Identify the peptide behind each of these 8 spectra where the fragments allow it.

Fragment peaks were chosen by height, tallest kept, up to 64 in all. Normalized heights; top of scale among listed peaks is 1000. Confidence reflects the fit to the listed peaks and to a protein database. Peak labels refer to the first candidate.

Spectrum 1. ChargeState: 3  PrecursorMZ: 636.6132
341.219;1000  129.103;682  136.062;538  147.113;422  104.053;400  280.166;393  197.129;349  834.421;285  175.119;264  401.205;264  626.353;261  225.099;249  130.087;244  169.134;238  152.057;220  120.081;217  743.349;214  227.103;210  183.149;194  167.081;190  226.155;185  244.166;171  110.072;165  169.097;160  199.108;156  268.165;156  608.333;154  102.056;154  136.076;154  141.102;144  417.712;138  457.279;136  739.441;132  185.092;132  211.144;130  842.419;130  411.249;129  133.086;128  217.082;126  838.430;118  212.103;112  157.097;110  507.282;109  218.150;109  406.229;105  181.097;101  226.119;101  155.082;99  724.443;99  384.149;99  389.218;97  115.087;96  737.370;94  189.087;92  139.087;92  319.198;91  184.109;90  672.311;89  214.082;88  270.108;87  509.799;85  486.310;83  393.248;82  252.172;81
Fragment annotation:
ion	m/z
y1+ +K	147.113
y2+ +A	218.150
y3+ +T	319.198
y4+ +S	406.229
y5+ +T	507.282
y8+ +PSF	838.430
y1-H2O+	129.103
y1-NH3+	130.087
Imm-M	104.053
Imm-F	120.081
Imm-Y	136.076
First choice: MPGDNPYKS[Phospho]PSFTSTAK (likely, 75%); or MPGDNPY[Phospho]KSPSFTSTAK (unlikely, 10%)

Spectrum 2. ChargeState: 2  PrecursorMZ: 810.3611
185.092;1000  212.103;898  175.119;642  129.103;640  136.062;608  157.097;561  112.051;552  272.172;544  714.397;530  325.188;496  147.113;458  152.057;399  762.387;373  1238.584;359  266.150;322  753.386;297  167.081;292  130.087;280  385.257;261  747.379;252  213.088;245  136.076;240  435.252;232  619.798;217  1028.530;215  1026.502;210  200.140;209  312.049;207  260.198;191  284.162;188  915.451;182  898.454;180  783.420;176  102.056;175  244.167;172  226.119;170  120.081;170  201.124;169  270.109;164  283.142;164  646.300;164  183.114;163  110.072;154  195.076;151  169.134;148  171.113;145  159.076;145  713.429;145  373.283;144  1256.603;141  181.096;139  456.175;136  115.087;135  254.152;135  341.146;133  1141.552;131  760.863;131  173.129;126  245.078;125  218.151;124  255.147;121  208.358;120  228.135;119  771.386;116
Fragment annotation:
ion	m/z
y1+ +R	175.119
y2+ +P	272.172
y3+ +L	385.257
y6+ +PTM	714.397
b2+ +SP	185.092
b3+ +V	284.162
y2-NH3+	255.147
y7-H3PO4+	783.420
y8-H3PO4+	898.454
y10-H3PO4+	1026.502
y12-H3PO4+	1238.584
y12-H3PO4++	619.798
b2-H2O+	167.081
b3-H2O+	266.150
a2+	157.097
internal-PDG	270.109
internal-PDGA	341.146
internal-PDGAD	456.175
First choice: SPVPDGADS[Phospho]PTMLPR (confident, 99%)
Chemical formula: C65H107N18O26PS
Calculated mass: 1618.7062 Da
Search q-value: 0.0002
Residues the ladder does not order: S1-P2, P4-S9, P10-M12

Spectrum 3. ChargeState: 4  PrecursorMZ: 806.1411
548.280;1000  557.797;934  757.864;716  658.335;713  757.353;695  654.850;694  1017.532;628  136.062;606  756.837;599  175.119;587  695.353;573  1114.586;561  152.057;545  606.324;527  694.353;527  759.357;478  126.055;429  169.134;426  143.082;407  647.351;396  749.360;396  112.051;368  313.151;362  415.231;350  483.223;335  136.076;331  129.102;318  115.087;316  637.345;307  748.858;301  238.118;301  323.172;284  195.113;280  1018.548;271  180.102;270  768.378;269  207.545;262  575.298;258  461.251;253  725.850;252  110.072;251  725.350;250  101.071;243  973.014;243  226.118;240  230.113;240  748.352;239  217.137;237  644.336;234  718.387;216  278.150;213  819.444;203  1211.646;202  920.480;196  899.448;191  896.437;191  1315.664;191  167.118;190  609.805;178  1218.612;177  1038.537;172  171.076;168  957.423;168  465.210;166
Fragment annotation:
ion	m/z
y1+ +R	175.119
y4+ +ASQ	461.251
y5+ +S	548.280
y6+ +V	647.351
y7+ +A	718.387
y8+ +T	819.444
y9+ +T	920.480
y10+ +P	1017.532
y11+ +P	1114.586
y11++	557.797
y12+ +P	1211.646
y12++	606.324
y13++ +P	654.850
y19++	973.014
y20++ +M	1038.537
b2+ +AA	143.082
b3+ +S	230.113
b18++	957.423
b4-H2O+	313.151
a2+	115.087
internal-PPQ	323.172
Imm-Q	101.071
First choice: AASTST[Phospho]PPPQQMSARPPQPPPPTTAVSASQR (likely, 65%); or AASTS[Phospho]TPPPQQMSARPPQPPPPTTAVSASQR (unlikely, 15%); or AAST[Phospho]STPPPQQMSARPPQPPPPTTAVSASQR (unlikely, 10%); or AAS[Phospho]TSTPPPQQMSARPPQPPPPTTAVSASQR (unlikely, 5%)

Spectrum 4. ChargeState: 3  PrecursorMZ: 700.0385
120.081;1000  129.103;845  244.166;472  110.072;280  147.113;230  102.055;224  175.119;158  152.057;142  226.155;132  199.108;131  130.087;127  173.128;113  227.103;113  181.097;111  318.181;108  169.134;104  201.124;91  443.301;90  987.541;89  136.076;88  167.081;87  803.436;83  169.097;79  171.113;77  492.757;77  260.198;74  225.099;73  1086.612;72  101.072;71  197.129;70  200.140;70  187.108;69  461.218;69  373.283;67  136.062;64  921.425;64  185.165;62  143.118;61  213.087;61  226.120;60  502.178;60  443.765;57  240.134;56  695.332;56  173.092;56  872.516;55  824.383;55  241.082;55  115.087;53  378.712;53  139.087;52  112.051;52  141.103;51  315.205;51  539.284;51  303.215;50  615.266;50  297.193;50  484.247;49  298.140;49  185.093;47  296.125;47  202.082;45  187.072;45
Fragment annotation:
ion	m/z
y1+ +K	147.113
y2+ +L	260.198
y3+ +L	373.283
y8+	872.516
y9+ +D	987.541
y10+ +V	1086.612
y1-H2O+	129.103
y1-NH3+	130.087
Imm-E	102.055
Imm-F	120.081
First choice: RKSFVNS[Phospho]IVDGEEALLLK (possible, 60%); or RKS[Phospho]FVNSIVDGEEALLLK (unlikely, 30%)

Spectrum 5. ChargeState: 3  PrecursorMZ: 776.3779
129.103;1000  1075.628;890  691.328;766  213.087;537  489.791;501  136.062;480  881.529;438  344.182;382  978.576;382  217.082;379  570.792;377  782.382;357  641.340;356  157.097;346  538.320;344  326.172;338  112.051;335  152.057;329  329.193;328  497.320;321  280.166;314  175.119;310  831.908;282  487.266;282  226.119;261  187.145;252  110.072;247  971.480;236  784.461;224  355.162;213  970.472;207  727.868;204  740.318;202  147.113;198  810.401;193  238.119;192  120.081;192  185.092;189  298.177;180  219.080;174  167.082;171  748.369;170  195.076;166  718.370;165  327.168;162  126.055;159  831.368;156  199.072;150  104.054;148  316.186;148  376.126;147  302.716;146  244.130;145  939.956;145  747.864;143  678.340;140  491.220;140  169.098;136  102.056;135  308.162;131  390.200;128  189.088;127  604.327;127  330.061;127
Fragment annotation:
ion	m/z
y1+ +K	147.113
y4+ +PRP	497.320
y8+	881.529
y9+ +P	978.576
y9++	489.791
y10+ +P	1075.628
y10++	538.320
b3+ +[Acetyl]-STI	344.182
b4+ +M[Oxidation]	491.220
y1-H2O+	129.103
b2-H2O+	213.087
b3-H2O+	326.172
a1+	102.056
a3+	316.186
internal-TVP-H2O	280.166
internal-TVP	298.177
Imm-M	104.054
Imm-H	110.072
First choice: [Acetyl]-STIM[Oxidation]ASS[Phospho]PTHTPPPSTVPRPK (possible, 40%); or [Acetyl]-STIM[Oxidation]ASSPTHT[Phospho]PPPSTVPRPK (unlikely, 25%); or [Acetyl]-STIM[Oxidation]AS[Phospho]SPTHTPPPSTVPRPK (unlikely, 15%); or [Acetyl]-STIM[Oxidation]ASSPT[Phospho]HTPPPSTVPRPK (unlikely, 10%)

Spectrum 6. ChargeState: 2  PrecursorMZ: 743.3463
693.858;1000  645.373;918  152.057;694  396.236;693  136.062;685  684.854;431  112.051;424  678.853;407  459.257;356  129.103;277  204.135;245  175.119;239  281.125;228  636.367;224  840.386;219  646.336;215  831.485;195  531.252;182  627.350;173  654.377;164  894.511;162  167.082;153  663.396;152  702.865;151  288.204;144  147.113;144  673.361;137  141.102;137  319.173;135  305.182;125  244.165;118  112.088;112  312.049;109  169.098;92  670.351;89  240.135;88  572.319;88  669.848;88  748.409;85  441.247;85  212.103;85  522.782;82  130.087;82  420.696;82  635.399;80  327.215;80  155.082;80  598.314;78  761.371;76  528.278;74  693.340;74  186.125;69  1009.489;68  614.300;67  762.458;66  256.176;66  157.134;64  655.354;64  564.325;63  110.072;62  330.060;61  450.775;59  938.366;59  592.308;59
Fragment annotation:
ion	m/z
y1+ +K	147.113
y2+ +G	204.135
y3+ +T	305.182
y5+ +PG	459.257
b2+ +RV	256.176
b3+ +A	327.215
b7+	761.371
y1-H2O+	129.103
y1-NH3+	130.087
y2-H2O+	186.125
y5-H2O+	441.247
y6-H3PO4+	528.278
y7-H3PO4+	627.350
y10-H3PO4+	894.511
y11-H3PO4++	531.252
b4-H3PO4+	396.236
b6-H3PO4+	564.325
b7-H3PO4+	663.396
b8-H3PO4+	762.458
Imm-R-NH3	112.088
First choice: RVAS[Phospho]PAVVS[Phospho]PGTGK (confident, 99%)
Chemical formula: C57H102N18O24P2
Calculated mass: 1484.6790 Da
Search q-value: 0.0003
Residues the ladder does not order: R1-V2, S4-V7, V8-S9, P10-G11

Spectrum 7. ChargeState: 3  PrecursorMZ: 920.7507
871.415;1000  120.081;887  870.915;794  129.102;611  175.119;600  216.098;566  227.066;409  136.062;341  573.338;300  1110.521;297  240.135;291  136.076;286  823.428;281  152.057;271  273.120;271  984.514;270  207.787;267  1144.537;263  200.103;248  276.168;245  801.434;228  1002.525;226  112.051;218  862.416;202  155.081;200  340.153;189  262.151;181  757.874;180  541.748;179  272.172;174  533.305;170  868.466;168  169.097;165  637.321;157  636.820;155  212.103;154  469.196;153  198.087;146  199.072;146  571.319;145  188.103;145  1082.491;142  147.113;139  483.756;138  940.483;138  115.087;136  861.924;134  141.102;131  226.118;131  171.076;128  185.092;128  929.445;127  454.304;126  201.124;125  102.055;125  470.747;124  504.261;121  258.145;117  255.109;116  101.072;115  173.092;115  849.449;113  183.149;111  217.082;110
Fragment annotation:
ion	m/z
y1+ +R	175.119
y4+ +PTM	504.261
y7+ +PLS	801.434
b2+ +NT	216.098
b3+ +G	273.120
b2-H2O+	198.087
b2-NH3+	199.072
b3-H2O+	255.109
a2+	188.103
Imm-Q	101.072
Imm-E	102.055
Imm-Y	136.076
First choice: NTGVAPSSASQYSRDEAAS[Phospho]PLSPTMR (possible, 45%)

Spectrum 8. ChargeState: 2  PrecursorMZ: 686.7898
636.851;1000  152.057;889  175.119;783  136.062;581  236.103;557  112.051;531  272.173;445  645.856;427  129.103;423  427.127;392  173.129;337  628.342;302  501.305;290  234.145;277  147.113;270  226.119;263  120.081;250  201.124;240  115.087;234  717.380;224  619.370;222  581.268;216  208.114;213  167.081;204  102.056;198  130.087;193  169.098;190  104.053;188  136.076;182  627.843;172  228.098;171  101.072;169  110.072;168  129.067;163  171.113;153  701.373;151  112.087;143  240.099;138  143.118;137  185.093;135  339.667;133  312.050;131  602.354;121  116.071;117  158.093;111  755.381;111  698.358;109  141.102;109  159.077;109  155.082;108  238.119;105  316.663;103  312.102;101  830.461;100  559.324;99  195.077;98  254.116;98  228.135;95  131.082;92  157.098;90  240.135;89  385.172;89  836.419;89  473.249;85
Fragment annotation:
ion	m/z
y1+ +K	147.113
y2+ +S	234.145
y5+ +PAV	501.305
y6+ +T	602.354
y7+ +D	717.380
y8+ +I	830.461
y9++ +D	473.249
y1-H2O+	129.103
y1-NH3+	130.087
a1+	102.056
Imm-M	104.053
First choice: ES[Phospho]MDIDTPAVSK (probable, 90%)
Chemical formula: C53H90N13O25PS
Calculated mass: 1371.5629 Da
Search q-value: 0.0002
Residues the ladder does not order: E1-M3, P8-V10

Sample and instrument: The sample was sourced from Neurospora crassa. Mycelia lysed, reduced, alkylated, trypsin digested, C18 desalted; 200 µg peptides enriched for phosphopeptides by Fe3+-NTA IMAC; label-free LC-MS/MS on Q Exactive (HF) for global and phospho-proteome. Cleavage enzyme: trypsin.